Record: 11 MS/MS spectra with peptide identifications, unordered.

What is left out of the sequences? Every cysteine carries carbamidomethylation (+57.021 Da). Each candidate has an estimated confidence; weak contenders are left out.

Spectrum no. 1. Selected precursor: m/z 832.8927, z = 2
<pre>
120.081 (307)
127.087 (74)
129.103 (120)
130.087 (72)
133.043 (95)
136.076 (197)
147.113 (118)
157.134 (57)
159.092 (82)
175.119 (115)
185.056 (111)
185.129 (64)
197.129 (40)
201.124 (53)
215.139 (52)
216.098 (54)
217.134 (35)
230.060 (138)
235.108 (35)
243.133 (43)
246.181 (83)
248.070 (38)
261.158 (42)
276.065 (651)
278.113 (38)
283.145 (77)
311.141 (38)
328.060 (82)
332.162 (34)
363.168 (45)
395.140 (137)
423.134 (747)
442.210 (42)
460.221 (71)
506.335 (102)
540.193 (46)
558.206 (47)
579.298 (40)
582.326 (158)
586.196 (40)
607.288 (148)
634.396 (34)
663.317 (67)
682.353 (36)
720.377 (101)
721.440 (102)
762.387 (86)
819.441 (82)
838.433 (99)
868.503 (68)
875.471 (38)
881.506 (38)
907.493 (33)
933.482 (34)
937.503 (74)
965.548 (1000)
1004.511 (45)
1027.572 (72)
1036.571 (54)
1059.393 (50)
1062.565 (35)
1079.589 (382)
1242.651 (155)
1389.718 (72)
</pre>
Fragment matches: y1 at 147.113, y2 at 246.181, y4 at 506.335, y5 at 634.396, y7 at 868.503, y8 at 965.548, y9 at 1079.589, y10 at 1242.651, y11 at 1389.718, b2 at 276.065, b3 at 423.134, b4 at 586.196, y1-H2O at 129.103, y1-NH3 at 130.087, y9-NH3 at 1062.565, a1 at 133.043, a2 at 248.070, a3 at 395.140, a4 at 558.206, int SQ at 216.098, int FS at 235.108, int FI at 261.158, int YN at 278.113, int FY-CO at 283.145, int FY at 311.141, int PFS at 332.162, int FSQ at 363.168, int PFSQ at 460.221, int PFSQF at 607.288, int PFSQFI at 720.377, immonium F at 120.081, immonium Y at 136.076
Assignment: CDFYNPFSQFIVK
Assignment confidence: 99%
Bond coverage: 9 of 12
Neutral mass: 1663.771 Da

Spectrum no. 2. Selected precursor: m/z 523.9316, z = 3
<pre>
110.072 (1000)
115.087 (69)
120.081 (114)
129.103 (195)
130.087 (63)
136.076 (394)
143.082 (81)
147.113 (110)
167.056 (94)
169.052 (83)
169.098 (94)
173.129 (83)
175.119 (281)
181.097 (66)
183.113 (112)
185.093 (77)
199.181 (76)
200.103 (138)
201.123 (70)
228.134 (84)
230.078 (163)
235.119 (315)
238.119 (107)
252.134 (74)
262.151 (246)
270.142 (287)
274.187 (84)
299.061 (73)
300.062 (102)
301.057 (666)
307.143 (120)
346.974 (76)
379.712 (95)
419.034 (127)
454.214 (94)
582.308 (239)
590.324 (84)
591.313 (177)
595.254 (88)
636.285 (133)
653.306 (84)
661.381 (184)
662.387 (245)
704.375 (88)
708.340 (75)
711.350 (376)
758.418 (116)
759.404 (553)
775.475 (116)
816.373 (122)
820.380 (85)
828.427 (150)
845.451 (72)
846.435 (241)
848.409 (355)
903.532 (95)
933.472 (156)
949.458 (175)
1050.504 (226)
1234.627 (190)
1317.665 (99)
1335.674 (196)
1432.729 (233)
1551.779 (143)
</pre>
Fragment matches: y1 at 175.119, y4 at 582.308, y5 at 711.350, y6 at 848.409, y7 at 949.458, y8 at 1050.504, y10 at 1234.627, y11 at 1335.674, y12 at 1432.729, b2 at 235.119, y11-H2O at 1317.665, b7-H2O at 704.375, immonium H at 110.072, immonium Y at 136.076
Assignment: HPTALTTHEMLYR
Assignment confidence: 99%
Bond coverage: 9 of 12
Neutral mass: 1568.773 Da

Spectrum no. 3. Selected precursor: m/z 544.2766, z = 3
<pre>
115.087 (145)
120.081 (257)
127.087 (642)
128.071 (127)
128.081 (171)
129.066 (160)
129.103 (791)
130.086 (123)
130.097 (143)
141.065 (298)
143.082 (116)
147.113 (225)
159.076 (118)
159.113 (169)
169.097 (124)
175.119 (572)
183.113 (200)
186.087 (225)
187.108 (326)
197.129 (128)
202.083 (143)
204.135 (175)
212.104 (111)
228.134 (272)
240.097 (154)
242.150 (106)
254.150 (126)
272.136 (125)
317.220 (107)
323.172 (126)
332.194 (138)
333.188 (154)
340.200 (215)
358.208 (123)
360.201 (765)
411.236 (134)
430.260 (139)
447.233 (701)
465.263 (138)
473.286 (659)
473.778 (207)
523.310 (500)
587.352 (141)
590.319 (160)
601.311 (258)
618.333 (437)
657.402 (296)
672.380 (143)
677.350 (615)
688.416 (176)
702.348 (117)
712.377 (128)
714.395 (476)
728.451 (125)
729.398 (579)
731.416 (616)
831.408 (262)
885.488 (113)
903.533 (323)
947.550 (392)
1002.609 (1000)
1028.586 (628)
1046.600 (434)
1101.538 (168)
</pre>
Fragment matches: y1 at 175.119, y3 at 360.201, y4 at 473.286, y6 at 672.380, y7 at 729.398, y11 at 1101.538, y14++ at 702.348, b2 at 228.134, y2-NH3 at 272.136, y7-NH3 at 712.377
Assignment: INSSKDDAAGQAIANR
Assignment confidence: 90%
Bond coverage: 7 of 15
From protein: Flagellin (HWQ14_13475, A0A7H8UIP3)
Neutral mass: 1629.808 Da

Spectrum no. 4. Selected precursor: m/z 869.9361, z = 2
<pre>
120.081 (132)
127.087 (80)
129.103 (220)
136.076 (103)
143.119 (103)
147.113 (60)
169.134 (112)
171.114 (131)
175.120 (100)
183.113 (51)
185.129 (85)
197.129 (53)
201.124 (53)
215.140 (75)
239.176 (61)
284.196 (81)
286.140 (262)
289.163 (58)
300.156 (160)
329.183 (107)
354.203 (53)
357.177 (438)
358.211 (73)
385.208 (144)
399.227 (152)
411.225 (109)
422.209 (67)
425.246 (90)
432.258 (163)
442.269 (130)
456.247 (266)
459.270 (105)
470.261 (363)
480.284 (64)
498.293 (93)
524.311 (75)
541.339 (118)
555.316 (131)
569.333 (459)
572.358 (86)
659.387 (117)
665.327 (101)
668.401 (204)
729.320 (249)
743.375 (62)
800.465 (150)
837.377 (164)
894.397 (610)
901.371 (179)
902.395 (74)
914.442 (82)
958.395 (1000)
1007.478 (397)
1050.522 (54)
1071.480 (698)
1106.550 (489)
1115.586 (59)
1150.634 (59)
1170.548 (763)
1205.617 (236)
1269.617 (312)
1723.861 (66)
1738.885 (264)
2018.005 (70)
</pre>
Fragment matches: y1 at 147.113, y4 at 422.209, y7 at 729.320, y9 at 901.371, y10 at 958.395, y11 at 1071.480, y12 at 1170.548, y13 at 1269.617, b2 at 171.114, b3 at 286.140, b4 at 357.177, b5 at 470.261, b6 at 569.333, b7 at 668.401, y1-H2O at 129.103, y2-NH3 at 201.124, y4-CH4SO at 358.211, y7-CH4SO at 665.327, y9-CH4SO at 837.377, y10-CH4SO at 894.397, y11-CH4SO at 1007.478, y12-CH4SO at 1106.550, y13-CH4SO at 1205.617, a2 at 143.119, a4 at 329.183, a5 at 442.269, a6 at 541.339, int AL at 185.129, int ALV at 284.196, int LDA at 300.156, int DALV at 399.227, immonium Y at 136.076
Assignment: GLDALVVIGGDGSYM[+15.9949]GAK
Assignment confidence: 99%
Bond coverage: 11 of 17
From protein: ATP-dependent 6-phosphofructokinase (pfkA, Q9Z6C3)
Neutral mass: 1737.858 Da

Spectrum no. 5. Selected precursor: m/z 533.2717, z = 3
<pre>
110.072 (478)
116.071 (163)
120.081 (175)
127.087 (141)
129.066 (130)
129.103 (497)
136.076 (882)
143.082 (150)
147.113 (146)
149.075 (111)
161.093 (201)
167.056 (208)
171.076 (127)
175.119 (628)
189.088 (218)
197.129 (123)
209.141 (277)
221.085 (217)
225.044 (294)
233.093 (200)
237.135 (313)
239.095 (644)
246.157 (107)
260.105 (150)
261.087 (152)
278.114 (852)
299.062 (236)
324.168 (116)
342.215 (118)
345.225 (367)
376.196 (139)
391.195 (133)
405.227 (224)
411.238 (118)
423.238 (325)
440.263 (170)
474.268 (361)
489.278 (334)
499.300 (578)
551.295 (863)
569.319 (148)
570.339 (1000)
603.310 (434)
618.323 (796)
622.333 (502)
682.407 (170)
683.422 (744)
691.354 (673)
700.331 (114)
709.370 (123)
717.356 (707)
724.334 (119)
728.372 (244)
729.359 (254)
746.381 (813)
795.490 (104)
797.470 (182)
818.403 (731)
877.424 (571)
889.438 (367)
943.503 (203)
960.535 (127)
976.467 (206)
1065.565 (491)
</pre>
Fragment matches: y1 at 175.119, y3 at 345.225, y4 at 474.268, y5 at 603.310, y6 at 717.356, y7 at 818.403, y8 at 889.438, y9 at 976.467, b2 at 237.135, b3 at 324.168, b4 at 423.238, b5 at 551.295, b6 at 622.333, b7 at 709.370, y6-NH3 at 700.331, b4-H2O at 405.227, b7-H2O at 691.354, a2 at 209.141, immonium H at 110.072
Assignment: HVSVQASATNEEAVR
Assignment confidence: 99%
Bond coverage: 12 of 14
Neutral mass: 1596.793 Da

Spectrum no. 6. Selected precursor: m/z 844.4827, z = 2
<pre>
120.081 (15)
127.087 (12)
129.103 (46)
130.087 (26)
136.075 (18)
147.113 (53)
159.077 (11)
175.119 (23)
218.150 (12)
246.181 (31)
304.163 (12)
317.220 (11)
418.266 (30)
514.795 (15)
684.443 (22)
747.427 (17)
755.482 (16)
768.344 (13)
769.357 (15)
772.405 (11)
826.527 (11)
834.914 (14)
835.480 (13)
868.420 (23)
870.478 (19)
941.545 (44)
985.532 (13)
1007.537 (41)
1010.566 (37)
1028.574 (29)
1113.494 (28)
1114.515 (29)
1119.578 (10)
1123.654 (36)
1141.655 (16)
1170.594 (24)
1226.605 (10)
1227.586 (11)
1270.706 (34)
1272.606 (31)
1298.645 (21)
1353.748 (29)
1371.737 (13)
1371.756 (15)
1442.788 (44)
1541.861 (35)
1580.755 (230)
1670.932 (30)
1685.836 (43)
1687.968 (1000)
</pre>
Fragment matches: y1 at 147.113, y2 at 246.181, y3 at 317.220, y4 at 418.266, y7 at 747.427, b6 at 684.443, b7 at 755.482, b8 at 826.527, b9 at 941.545, b10 at 1028.574, b10++ at 514.795, b11 at 1141.655, b12 at 1270.706, b13 at 1371.756, b14 at 1442.788, b15 at 1541.861, y1-H2O at 129.103, y1-NH3 at 130.087, b10-H2O at 1010.566, b11-H2O at 1123.654, b13-H2O at 1353.748, precursor-H2O++ at 835.480, precursor at 1687.968
Assignment: RVTITIAADSIETAVK
Assignment confidence: 99%
Bond coverage: 10 of 15
Neutral mass: 1686.951 Da

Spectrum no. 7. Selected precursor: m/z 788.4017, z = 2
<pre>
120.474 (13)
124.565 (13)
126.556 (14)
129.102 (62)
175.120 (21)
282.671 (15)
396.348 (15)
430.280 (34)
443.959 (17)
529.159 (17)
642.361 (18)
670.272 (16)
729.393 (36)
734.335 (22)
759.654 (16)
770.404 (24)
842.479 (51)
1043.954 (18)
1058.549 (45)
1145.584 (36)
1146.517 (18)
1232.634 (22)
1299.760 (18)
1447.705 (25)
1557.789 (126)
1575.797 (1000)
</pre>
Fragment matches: y1 at 175.120, y4 at 430.280, y6 at 642.361, y7 at 729.393, y8 at 842.479, y10 at 1058.549, y11 at 1145.584, y15 at 1447.705, b8 at 734.335, precursor at 1575.797
Assignment: KGSASSTDLSPDAIAR
Assignment confidence: 99%
Bond coverage: 8 of 15
Neutral mass: 1574.789 Da

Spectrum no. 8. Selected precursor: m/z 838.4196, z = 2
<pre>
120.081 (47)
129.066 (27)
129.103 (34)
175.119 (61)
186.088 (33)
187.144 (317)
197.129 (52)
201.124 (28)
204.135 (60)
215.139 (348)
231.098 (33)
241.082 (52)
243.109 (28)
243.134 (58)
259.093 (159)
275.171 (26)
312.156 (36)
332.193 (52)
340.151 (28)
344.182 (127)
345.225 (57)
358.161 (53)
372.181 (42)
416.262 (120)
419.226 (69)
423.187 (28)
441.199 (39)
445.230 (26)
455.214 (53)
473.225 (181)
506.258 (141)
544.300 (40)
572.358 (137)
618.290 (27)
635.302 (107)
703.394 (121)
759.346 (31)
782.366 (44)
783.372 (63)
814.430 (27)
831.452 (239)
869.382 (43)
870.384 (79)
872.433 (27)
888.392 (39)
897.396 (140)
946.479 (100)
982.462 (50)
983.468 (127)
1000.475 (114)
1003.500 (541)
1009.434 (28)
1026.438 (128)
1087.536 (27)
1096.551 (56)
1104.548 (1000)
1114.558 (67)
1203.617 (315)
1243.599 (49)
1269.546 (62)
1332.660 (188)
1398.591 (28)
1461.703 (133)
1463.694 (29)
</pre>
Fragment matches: y1 at 175.119, y3 at 345.225, y4 at 416.262, y6 at 572.358, y7 at 703.394, y8 at 831.452, y9 at 946.479, y10 at 1003.500, y11 at 1104.548, y12 at 1203.617, y13 at 1332.660, y14 at 1461.703, b2 at 215.139, b3 at 344.182, b4 at 473.225, y8-NH3 at 814.430, b2-H2O at 197.129, b4-H2O at 455.214, a2 at 187.144, a4 at 445.230, int AG at 129.066, int VT at 201.124, int EE-CO at 231.098, int EE-H2O at 241.082, int LE at 243.134, int EE at 259.093, int EEV-H2O at 340.151, int EEV at 358.161
Assignment: TLEEVTGDQMGVAGLR
Assignment confidence: 99%
Bond coverage: 12 of 15
Neutral mass: 1674.825 Da

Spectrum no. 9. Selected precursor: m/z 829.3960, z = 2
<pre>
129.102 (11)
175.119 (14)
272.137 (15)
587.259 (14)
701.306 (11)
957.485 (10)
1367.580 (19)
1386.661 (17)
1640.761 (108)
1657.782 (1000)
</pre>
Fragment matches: y1 at 175.119, y8 at 957.485, y11 at 1386.661, b2 at 272.137, b4 at 587.259, b5 at 701.306, precursor at 1657.782
Assignment: RDWENPGVTQWNR
Assignment confidence: 90%
Bond coverage: 4 of 12
Neutral mass: 1656.777 Da

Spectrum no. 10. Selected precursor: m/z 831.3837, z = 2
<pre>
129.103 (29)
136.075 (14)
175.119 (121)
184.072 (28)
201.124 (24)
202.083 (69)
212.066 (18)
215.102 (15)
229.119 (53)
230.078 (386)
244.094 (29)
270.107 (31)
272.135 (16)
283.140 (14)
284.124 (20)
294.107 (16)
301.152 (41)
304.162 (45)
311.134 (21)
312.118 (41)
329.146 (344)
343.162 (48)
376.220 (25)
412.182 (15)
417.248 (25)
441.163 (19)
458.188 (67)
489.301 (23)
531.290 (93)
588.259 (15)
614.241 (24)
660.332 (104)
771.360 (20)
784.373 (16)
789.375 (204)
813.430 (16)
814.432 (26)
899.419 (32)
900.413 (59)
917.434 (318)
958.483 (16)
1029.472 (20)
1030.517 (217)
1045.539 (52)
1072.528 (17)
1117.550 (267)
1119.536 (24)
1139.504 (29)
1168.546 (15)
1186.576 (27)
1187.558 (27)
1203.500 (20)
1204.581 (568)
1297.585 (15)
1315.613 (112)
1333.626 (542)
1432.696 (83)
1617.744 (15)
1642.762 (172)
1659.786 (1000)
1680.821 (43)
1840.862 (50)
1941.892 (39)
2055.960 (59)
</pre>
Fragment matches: y1 at 175.119, y2 at 304.162, y3 at 417.248, y4 at 531.290, y5 at 660.332, y6 at 789.375, y7 at 917.434, y8 at 1030.517, y9 at 1117.550, y10 at 1204.581, y11 at 1333.626, y12 at 1432.696, b2 at 230.078, b3 at 329.146, b4 at 458.188, y6-H2O at 771.360, y7-H2O at 899.419, y7-NH3 at 900.413, y10-H2O at 1186.576, y10-NH3 at 1187.558, y11-H2O at 1315.613, b2-H2O at 212.066, b3-H2O at 311.134, b3-NH3 at 312.118, b4-NH3 at 441.163, b6-H2O at 614.241, a2 at 202.083, a3 at 301.152, int SL at 201.124, int DV at 215.102, int VE at 229.119, int EN at 244.094
Assignment: NDVESSLQEENLER
Assignment confidence: 99%
Bond coverage: 12 of 13
Neutral mass: 1660.753 Da

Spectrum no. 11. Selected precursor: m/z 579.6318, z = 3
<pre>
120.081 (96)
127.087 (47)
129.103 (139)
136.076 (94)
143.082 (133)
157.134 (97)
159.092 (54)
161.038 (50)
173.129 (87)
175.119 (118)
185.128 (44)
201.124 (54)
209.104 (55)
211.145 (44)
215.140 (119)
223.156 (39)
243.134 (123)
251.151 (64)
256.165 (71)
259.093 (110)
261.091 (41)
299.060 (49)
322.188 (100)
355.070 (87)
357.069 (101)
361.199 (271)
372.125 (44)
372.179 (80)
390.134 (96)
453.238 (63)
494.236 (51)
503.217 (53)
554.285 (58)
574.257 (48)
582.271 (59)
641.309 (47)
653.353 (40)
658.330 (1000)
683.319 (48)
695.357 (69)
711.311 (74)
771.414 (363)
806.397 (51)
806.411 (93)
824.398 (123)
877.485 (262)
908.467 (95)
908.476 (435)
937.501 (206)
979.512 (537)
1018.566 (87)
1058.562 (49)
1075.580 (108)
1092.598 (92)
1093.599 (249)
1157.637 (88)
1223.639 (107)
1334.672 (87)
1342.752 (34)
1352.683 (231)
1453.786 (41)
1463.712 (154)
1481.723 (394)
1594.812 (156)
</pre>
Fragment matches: y1 at 175.119, y2 at 361.199, y5 at 658.330, y6 at 771.414, y7 at 908.476, y8 at 979.512, y9 at 1092.598, y10 at 1223.639, y11 at 1352.683, y12 at 1481.723, y13 at 1594.812, b2 at 143.082, b3 at 256.165, y5-NH3 at 641.309, y9-NH3 at 1075.580, y11-H2O at 1334.672, y12-H2O at 1463.712, int AI-CO at 157.134, int AI at 185.128, int AH at 209.104, int LP at 211.145, int IE-CO at 215.140, int HL-CO at 223.156, int IE at 243.134, int HL at 251.151, int EE at 259.093, int EM at 261.091, int IAH at 322.188, int EEM-H2O at 372.125, int IEE at 372.179, int EEM at 390.134, int IEEM at 503.217, immonium W at 159.092
Assignment: AAIEEMIAHLPAEWR
Assignment confidence: 99%
Bond coverage: 11 of 14
From protein: Bifunctional NADP-dependent 3-hydroxy acid dehydrogenase/3-hydroxypropionate dehydrogenase YdfG (ydfG, A0A7H8UI73)
Neutral mass: 1735.874 Da

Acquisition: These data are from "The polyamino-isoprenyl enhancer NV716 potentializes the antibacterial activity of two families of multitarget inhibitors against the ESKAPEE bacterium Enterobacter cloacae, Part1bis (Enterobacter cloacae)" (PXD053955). Source organism: Enterobacter cloacae. For digestion, trypsin was used. MS used: Q Exactive Plus. Fragment m/z values are singly charged equivalents where a charge could be assigned, and as recorded otherwise.